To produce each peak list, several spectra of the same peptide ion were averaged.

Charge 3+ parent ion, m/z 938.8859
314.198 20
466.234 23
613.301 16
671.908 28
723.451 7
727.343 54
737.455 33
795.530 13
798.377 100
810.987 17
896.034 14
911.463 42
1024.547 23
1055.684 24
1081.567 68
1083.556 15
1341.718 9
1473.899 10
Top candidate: SLLILVRFIFTGIFIGLLANFSFGR (prob. 0.99)
Mods: none; Elemental formula: C139H216N32O30; Calculated monoisotopic mass: 2813.6360 Da; Share of listed intensity explained: 96%
Peak identities:
| m/z | ion |
|---|---|
| 798.377 | y7 |
| 1081.567 | y10 |
| 727.343 | y6 |
| 911.463 | y8 |
| 737.455 | b13++ |
| 671.908 | b12-H2O++ |
| 1055.684 | b9 |
| 466.234 | y4 |
| 1024.547 | y9 |
| 314.198 | b3 |
| 810.987 | b14++ |
| 613.301 | y5 |
| 896.034 | b16++ |
| 795.530 | b7 |
| 1473.899 | b13 |
| 1341.718 | y12 |

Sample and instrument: This sample is of Zea mays origin. Fragmentation mode: CID.